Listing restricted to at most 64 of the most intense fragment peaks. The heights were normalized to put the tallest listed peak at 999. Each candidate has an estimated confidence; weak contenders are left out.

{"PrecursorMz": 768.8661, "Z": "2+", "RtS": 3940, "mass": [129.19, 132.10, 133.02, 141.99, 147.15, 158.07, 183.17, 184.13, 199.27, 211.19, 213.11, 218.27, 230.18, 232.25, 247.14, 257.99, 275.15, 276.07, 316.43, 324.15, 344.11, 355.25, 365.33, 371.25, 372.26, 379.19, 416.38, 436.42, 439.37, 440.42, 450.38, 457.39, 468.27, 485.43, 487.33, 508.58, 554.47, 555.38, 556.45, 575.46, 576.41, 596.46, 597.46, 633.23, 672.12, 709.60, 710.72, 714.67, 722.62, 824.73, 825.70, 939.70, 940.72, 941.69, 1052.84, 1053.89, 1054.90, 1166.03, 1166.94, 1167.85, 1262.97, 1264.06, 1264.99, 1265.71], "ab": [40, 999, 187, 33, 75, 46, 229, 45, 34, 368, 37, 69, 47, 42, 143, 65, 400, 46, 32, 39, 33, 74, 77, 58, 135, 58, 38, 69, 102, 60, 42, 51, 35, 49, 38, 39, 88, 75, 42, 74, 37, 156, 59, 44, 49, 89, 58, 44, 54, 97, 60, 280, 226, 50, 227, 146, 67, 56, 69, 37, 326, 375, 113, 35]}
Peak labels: 147.15: y1 +K; 218.27: y2 +A; 365.33: y3 +F; 436.42: y4 +A; 596.46: y5 +C[+57.0215]; 709.60: y6 +I; 824.73: y7 +N[+0.9840]; 939.70: y8 +D; 1052.84: y9 +I; 1262.97: y11 +PL; 275.15: b2 +NC[+57.0215]; 372.26: b3 +P; 485.43: b4 +L; 129.19: y1-H2O; 355.25: b3-NH3; 468.27: b4-NH3; 247.14: a2; 457.39: a4; 597.46: y5 M+1; 825.70: y7 M+1; 1053.89: y9 M+1
Sequence: NC[+57.0215]PLIDN[+0.9840]IC[+57.0215]AFAK (confidence 0.98)
Mods: carbamidomethylation on C2, deamidation on N7 and carbamidomethylation on C9 | Elemental formula: C66H105N17O21S2 | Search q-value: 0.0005 | Species: Sus scrofa | Measured neutral mass: 1535.718 Da | Residues whose order the peaks leave open: N1-C2

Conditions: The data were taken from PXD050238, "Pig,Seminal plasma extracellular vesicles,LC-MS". This sample is of Sus scrofa domesticus origin. Proteomics of seminal plasma extracellular vesicles from boars with extremely high or low sperm motility, to find protein biomarkers related to sperm motility. Twelve boars were studied, six per motility group. Conditions of this sample: strain: Yorkshire; material: seminal plasma extracellular vesicles; extract: ultracentrifugation-isolated vesicles, urea lysis, FASP trypsin digest. The digest was prepared with trypsin. The fragmentation method was HCD, and the measurements were made on Orbitrap Fusion. Fragment tolerance: 0.5 m/z.